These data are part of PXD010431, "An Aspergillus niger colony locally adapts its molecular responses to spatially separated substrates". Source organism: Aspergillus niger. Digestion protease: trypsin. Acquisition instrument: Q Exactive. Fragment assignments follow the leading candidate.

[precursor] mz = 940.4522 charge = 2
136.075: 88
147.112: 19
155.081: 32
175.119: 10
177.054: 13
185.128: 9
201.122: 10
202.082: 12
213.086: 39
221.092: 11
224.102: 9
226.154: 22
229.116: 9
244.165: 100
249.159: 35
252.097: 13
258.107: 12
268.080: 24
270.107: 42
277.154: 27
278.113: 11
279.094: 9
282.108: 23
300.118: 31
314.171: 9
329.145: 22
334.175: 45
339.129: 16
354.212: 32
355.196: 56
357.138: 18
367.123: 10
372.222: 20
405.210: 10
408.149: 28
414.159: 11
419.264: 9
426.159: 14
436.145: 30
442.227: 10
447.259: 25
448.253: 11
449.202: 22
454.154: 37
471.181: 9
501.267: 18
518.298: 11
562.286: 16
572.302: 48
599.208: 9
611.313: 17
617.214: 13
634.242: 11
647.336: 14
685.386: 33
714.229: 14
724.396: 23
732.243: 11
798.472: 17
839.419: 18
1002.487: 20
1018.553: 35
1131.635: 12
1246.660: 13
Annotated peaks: 147.112: y1, 244.165: y2, 372.222: y3, 501.267: y4, 572.302: y5, 685.386: y6, 798.472: y7, 1018.553: y9, 1131.635: y10, 1246.660: y11, 155.081: b2, 270.107: b3, 357.138: b4, 471.181: b5, 634.242: b6, 226.154: y2-H2O, 354.212: y3-H2O, 355.196: y3-NH3, 252.097: b3-H2O, 339.129: b4-H2O, 454.154: b5-NH3, 617.214: b6-NH3, 732.243: b7-NH3, 329.145: a4, 185.128: internal-IA, 201.122: internal-DI-CO, 202.082: internal-SN, 213.086: internal-PD, 221.092: internal-GY, 229.116: internal-DI, 249.159: internal-YI-CO, 258.107: internal-EQ, 277.154: internal-YI, 278.113: internal-NY, 279.094: internal-YD, 282.108: internal-PDS-H2O, 300.118: internal-PDS, 314.171: internal-IAE, 334.175: internal-IGY, 414.159: internal-PDSN, 442.227: internal-IAEQ, 447.259: internal-IGYI, 449.202: internal-YDIG, 136.075: imm. Y
Assignment: GPDSNYDIGYIIAEQPK
Estimated confidence: 0.99
Calculated monoisotopic mass: 1878.9000 Da
Precursor mass error: -5.4 ppm
Share of listed intensity explained: 78%
Bond coverage: 14 of 16
Cleavage: one end was not made by the enzyme
Stretches of unproven order: G1-P2, G9-Y10